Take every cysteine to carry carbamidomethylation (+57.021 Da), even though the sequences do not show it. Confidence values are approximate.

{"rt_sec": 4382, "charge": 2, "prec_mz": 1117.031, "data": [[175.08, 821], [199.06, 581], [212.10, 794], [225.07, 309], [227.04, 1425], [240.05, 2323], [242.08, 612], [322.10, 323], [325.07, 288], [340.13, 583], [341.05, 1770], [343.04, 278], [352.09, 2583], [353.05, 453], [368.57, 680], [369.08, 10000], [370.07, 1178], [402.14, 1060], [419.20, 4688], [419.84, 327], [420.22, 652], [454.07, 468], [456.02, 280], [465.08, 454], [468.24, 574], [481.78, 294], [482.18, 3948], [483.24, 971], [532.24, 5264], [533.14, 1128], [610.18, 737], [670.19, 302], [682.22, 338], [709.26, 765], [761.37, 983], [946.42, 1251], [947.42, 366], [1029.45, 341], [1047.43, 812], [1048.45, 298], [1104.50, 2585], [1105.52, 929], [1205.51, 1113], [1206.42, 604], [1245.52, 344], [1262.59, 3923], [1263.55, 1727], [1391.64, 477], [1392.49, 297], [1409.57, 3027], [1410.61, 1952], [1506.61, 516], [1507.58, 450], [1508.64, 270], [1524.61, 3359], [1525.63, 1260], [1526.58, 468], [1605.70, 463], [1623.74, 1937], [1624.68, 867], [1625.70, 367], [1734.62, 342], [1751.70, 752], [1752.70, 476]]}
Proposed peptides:
1. (+27.99)-NPELQVDFGTGTGQGGDIPFR (prob. 85%)
Formula: C97H145N27O34; Calculated monoisotopic mass: 2232.0447 Da; Explained intensity: 88%; Bonds covered: 16 of 20; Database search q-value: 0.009
Annotation: y1 175.08 | y2 322.10 | y3 419.20 | y4 532.24 | y7 761.37 | y9 946.42 | y10 1047.43 | y11 1104.50 | y12 1205.51 | y13 1262.59 | y14 1409.57 | y15 1524.61 | y16 1623.74 | y17 1751.70 | b2 240.05 | b3 369.08 | b4 482.18 | b5 610.18 | b6 709.26 | y3-NH3 402.14 | y10-H2O 1029.45 | y13-NH3 1245.52 | y14-H2O 1391.64 | y15-H2O 1506.61 | y16-H2O 1605.70 | b3-NH3 352.09 | b4-NH3 465.08 | a2 212.10 | a3 341.05 | a4 454.07 | b3-NH3 iso1 353.05 | b3 iso1 370.07 | b4 iso1 483.24 | y4 iso1 533.14 | y9 iso1 947.42 | y10 iso1 1048.45 | y11 iso1 1105.52 | y12 iso1 1206.42 | y13 iso1 1263.55 | y14-H2O iso1 1392.49 | y14 iso1 1410.61 | y15 iso1 1525.63 | y16 iso1 1624.68 | y17 iso1 1752.70

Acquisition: Proteolytic enzyme: trypsin. The spectra were recorded with HCD fragmentation. Fragment masses are of low resolution, good to about 0.5 m/z.